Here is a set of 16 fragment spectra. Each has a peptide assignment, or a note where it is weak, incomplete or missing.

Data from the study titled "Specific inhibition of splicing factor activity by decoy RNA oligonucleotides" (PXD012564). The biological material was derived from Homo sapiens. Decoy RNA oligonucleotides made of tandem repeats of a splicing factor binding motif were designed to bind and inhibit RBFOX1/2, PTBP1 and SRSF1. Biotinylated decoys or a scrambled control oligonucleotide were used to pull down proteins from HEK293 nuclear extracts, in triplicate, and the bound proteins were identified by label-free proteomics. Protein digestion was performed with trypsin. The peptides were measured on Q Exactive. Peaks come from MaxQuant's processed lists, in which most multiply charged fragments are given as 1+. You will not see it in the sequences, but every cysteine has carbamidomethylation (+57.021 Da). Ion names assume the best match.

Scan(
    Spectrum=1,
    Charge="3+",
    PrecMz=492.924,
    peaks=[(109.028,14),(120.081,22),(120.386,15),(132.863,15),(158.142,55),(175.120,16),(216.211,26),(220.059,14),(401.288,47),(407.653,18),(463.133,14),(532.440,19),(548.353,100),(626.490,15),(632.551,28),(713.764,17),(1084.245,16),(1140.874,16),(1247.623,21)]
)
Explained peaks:
F immonium 120.081
y1 175.120
y3 401.288
y4 548.353
Likeliest peptide: LEEEVDDVFLIR (90%)

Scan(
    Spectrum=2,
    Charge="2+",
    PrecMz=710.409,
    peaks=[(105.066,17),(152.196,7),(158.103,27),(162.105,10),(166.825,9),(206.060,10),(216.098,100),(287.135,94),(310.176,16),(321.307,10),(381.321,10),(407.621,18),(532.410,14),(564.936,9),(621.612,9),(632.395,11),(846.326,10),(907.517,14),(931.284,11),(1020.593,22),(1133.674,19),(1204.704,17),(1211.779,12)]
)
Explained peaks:
b2 216.098
b3 287.135
y2 310.176
y5-NH3 632.395
y7 907.517
y8 1020.593
y9 1133.674
y10 1204.704
Likeliest peptide: SQALIEELLLYK (90%)

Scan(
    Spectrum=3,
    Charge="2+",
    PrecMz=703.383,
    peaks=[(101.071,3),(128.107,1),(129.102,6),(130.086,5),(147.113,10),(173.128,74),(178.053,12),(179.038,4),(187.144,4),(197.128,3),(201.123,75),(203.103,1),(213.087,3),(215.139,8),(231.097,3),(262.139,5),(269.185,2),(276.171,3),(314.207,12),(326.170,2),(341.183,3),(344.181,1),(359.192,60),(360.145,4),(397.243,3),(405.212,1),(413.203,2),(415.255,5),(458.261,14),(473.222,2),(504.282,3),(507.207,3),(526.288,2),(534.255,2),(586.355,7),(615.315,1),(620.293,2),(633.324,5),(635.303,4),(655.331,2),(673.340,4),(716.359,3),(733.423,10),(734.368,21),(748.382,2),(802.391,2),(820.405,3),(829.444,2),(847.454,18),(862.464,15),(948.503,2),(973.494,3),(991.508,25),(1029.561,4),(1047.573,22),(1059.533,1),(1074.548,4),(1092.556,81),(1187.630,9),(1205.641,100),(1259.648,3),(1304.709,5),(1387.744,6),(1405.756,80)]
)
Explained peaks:
y1-H2O 129.102
y1-NH3 130.086
y1 147.113
a2 173.128
IT-CO internal 187.144
VP internal 197.128
b2 201.123
TE-CO internal 203.103
PD internal 213.087
IT internal 215.139
TE internal 231.097
y2 262.139
FK internal 276.171
b3 314.207
ITE-H2O internal 326.170
y3-H2O 341.183
ITE internal 344.181
y3 359.192
b4-H2O 397.243
EFK internal 405.212
b4 415.255
y4 458.261
ITEE internal 473.222
EFKV internal 504.282
TEEF internal 507.207
b5-H2O 526.288
EEFK internal 534.255
y5 586.355
b6-H2O 655.331
b6 673.340
y6 733.423
b7-H2O 802.391
b7 820.405
y7 862.464
b8 948.503
y8-H2O 973.494
y8 991.508
b9-H2O 1029.561
b9 1047.573
y9-H2O 1074.548
y9 1092.556
y10-H2O 1187.630
y10 1205.641
b11 1259.648
y11 1304.709
p 1405.756
Likeliest peptide: TVITEEFKVPDK (99%)

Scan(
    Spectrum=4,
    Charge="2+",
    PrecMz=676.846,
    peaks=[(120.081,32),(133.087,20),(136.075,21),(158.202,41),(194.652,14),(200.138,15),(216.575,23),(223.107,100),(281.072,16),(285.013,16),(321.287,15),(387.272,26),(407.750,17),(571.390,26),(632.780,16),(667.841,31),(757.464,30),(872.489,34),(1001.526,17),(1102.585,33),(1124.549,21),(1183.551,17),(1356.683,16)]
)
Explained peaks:
Y immonium 136.075
a2 223.107
y3 387.272
y5 571.390
p-H2O++ 667.841
y6 757.464
y7 872.489
y8 1001.526
y9 1102.585
Likeliest peptide: SYTEDWAIVIR (99%)

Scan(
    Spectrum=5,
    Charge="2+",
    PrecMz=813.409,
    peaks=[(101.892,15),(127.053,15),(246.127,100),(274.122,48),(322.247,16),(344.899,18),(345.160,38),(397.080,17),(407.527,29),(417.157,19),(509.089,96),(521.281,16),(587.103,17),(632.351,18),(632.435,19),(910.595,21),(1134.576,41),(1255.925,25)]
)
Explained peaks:
a2 246.127
b2 274.122
b3 345.160
y11 1134.576
Likeliest peptide: CIAFGNEGVYVAAVR (60%)

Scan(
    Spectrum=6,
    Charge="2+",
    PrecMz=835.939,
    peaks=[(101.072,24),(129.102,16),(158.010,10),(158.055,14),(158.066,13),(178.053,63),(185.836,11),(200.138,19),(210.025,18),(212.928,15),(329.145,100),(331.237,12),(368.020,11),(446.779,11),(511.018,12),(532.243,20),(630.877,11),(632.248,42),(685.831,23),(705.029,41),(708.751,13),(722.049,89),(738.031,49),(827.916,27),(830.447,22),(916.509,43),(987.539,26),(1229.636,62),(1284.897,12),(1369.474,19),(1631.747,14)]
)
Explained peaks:
Q immonium 101.072
y1-H2O 129.102
y2-H2O 200.138
b3 329.145
y3 331.237
y10 916.509
y11 987.539
y13 1229.636
Likeliest peptide: AEQINQAAGEASAVLAK (90%)

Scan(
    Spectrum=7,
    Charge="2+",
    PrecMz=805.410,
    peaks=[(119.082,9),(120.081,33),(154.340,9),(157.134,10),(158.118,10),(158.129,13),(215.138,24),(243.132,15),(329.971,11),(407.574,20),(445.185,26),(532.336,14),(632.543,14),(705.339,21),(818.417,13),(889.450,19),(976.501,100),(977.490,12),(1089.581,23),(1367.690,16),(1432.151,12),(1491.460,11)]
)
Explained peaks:
F immonium 120.081
a2 215.138
b2 243.132
y6 705.339
y7 818.417
y8 889.450
y9 976.501
y10 1089.581
y12 1367.690
Likeliest peptide: EIFMLSALSQEDVK (90%)

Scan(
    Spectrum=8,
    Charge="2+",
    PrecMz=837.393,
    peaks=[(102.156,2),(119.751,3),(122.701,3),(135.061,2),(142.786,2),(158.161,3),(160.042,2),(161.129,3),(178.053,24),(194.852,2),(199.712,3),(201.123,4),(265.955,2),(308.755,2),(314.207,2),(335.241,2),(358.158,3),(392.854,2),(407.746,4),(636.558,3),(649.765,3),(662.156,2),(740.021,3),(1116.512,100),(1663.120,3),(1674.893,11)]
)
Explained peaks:
b2 201.123
b3 314.207
LED internal 358.158
y11 1116.512
Likeliest peptide: SILEDPPSISEGCGGR (60%)

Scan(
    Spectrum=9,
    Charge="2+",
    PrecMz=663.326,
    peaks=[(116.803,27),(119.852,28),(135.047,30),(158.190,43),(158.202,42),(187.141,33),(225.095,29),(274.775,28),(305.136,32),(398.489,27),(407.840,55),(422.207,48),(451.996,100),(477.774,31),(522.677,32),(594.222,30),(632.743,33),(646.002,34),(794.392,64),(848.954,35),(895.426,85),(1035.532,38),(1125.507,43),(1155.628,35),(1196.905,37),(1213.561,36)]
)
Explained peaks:
y4 422.207
y7 794.392
y8 895.426
y10 1125.507
Likeliest peptide: ISETTMLQSGMK (90%)

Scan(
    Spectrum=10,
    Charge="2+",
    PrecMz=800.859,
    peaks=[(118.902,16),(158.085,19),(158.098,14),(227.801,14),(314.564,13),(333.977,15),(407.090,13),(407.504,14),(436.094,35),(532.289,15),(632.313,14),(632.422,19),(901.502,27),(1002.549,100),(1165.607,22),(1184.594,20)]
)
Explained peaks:
b3 436.094
y9 901.502
y10 1002.549
y11 1165.607
Likeliest peptide: CDCYTGADLSALVR (60%)

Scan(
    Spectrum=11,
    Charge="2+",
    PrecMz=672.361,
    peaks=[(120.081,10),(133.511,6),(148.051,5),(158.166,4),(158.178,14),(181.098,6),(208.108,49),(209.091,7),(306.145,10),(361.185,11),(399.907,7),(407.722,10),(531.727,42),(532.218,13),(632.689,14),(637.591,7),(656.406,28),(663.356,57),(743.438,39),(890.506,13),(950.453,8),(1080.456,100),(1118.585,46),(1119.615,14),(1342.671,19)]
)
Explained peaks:
F immonium 120.081
b2-H2O 208.108
b2-NH3 209.091
b3-NH3 306.145
y6 656.406
p-H2O++ 663.356
y7 743.438
y8 890.506
y10 1118.585
Likeliest peptide: QPPMFSPLISAR (90%)

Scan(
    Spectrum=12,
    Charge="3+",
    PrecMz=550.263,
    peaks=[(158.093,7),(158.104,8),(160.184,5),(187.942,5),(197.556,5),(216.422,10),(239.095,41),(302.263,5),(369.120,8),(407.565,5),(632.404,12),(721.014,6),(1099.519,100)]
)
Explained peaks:
y1-NH3 158.093
b9 1099.519
Likeliest peptide: ELNHYLEAEKSCR (60%)

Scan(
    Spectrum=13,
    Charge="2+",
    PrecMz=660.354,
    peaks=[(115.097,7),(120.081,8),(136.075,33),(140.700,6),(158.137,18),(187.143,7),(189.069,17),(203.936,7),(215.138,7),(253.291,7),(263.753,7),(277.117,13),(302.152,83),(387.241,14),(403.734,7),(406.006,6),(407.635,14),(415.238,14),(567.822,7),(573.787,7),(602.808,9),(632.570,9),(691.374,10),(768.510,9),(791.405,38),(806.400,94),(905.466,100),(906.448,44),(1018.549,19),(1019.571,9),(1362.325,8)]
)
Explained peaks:
LT-CO internal 187.143
b2 189.069
LT internal 215.138
b3 302.152
a4 387.241
b4 415.238
y6 691.374
y7 806.400
y8 905.466
y9 1018.549
Likeliest peptide: MGLLVDLTNTSR (90%)

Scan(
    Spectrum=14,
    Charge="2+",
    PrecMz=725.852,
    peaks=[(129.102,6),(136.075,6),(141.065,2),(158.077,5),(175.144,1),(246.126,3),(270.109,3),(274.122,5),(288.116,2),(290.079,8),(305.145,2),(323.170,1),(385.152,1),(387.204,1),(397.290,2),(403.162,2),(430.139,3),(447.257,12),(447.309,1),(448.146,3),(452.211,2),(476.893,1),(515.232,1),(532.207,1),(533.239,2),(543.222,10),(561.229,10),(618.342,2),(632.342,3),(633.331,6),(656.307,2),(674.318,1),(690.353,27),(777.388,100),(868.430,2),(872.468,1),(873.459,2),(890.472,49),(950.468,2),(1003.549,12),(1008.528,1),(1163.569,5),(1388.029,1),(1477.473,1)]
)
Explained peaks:
y6-H2O++ 323.170
b3 387.204
b6-H2O 656.307
b6 674.318
y7 777.388
Likeliest peptide: TREASENSGTRSR (55%)

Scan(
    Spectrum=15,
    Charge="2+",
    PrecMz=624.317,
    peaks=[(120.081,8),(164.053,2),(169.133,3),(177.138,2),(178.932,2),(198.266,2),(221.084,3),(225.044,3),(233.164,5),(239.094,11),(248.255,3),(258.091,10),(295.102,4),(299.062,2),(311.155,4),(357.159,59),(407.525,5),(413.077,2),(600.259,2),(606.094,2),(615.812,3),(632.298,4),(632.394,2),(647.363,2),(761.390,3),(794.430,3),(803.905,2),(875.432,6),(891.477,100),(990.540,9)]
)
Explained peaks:
F immonium 120.081
b2 258.091
b3 357.159
p-NH3++ 615.812
y5 647.363
y6 794.430
y7 891.477
y8 990.540
Likeliest peptide: CPVPFCLNIK (90%)

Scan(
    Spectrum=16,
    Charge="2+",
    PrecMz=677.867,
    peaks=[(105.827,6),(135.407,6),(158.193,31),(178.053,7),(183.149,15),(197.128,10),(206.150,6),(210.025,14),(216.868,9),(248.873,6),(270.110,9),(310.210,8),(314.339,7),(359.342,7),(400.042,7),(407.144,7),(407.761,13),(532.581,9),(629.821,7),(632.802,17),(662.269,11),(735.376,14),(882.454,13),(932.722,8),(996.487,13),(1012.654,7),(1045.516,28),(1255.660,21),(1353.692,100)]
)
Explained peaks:
b2 197.128
b3 310.210
y7 735.376
y8 882.454
y9 1045.516
y11 1255.660
Likeliest peptide: VPIYFSTGLTEK (90%)